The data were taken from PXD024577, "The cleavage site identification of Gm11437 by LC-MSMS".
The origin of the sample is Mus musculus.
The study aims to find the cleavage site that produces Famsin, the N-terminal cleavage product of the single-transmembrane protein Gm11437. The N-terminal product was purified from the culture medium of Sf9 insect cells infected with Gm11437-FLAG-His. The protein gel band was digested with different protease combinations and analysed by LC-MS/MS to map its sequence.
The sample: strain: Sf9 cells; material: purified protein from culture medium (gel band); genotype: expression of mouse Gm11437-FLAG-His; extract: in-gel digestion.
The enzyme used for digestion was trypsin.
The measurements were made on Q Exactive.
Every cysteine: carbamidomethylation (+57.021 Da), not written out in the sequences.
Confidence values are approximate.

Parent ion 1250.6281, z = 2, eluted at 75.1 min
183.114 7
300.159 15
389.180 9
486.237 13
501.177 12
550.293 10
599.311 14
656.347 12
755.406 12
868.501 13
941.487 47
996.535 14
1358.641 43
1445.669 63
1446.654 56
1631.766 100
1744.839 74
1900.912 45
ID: GLEWLGVIWSGGSTDYNAAFISR as its M+1 isotope
Conf.: 90%
Modifications: none | Molecular formula: C115H167N29O34 | Matched intensity: 81% | Bond coverage: 9 of 22 | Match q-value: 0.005 | Observed mass: 2499.242 Da (M+1 peak)
What each peak is:
m/z 300.159: b3
m/z 486.237: b4
m/z 599.311: b5
m/z 656.347: b6
m/z 755.406: b7
m/z 868.501: b8
m/z 941.487: y8
m/z 1358.641: y13
m/z 1445.669: y14
m/z 1631.766: y15
m/z 1744.839: y16
m/z 1900.912: y18